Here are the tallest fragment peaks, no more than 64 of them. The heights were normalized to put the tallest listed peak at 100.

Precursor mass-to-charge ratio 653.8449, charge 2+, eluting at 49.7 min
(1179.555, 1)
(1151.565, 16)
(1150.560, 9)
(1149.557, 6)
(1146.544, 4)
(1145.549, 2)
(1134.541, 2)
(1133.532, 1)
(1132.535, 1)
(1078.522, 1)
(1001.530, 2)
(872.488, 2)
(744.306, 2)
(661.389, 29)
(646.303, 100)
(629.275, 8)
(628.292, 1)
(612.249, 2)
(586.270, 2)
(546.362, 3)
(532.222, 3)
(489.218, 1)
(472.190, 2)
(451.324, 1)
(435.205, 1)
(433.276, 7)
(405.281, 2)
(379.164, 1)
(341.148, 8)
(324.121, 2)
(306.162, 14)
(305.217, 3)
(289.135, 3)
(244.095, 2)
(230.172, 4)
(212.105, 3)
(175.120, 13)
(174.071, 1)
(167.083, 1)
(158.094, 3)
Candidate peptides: {"[+304.2071]-QLDPNEMR": "99%"}
Mods: a TMTpro tag on the N-terminus; Elemental formula: C48[13C]7H92N14[15N]2O18S; Theoretical neutral mass: 1305.6672 Da; Precursor error: +6.2 ppm; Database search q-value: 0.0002; Protein match: Sacsin (Sacs, Q9JLC8); Protein's organism: Mus musculus; Measured neutral mass: 1305.675 Da
Ions assigned:
(1179.555, 1) <?>
(1151.565, 16) <?>
(1150.560, 9) <?>
(1149.557, 6) <?>
(1146.544, 4) <?>
(1145.549, 2) <?>
(1134.541, 2) <?>
(1133.532, 1) <?>
(1132.535, 1) <?>
(1078.522, 1) <?>
(1001.530, 2) <b6>
(872.488, 2) <b5>
(744.306, 2) <y6-NH3>
(661.389, 29) <b3>
(646.303, 100) <y5>
(629.275, 8) <y5-NH3>
(628.292, 1) <y5-H2O>
(612.249, 2) <?>
(586.270, 2) <?>
(546.362, 3) <b2>
(532.222, 3) <y4-NH3>
(489.218, 1) <?>
(472.190, 2) <int PNEM>
(451.324, 1) <?>
(435.205, 1) <y3>
(433.276, 7) <b1>
(405.281, 2) <a1>
(379.164, 1) <?>
(341.148, 8) <int PNE>
(324.121, 2) <?>
(306.162, 14) <y2>
(305.217, 3) <cleaved tag>
(289.135, 3) <y2-NH3>
(244.095, 2) <int NE>
(230.172, 4) <?>
(212.105, 3) <int PN>
(175.120, 13) <y1>
(174.071, 1) <?>
(167.083, 1) <?>
(158.094, 3) <y1-NH3>

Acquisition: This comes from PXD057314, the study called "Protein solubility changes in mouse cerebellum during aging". The biological source of the sample is Mus musculus. The study examines how protein solubility in mouse cerebellum changes with age, profiling soluble and insoluble (insolubilome) tissue fractions. Samples were pooled in one 18-plex TMT set, and each run is one basic pH reverse phase fraction of that pooled mix. Sample conditions: run type: fraction series; material: cerebellum; fraction: 42. The peptides result from digestion with trypsin. Fragmentation was carried out by HCD, with Orbitrap Exploris 480 as the instrument.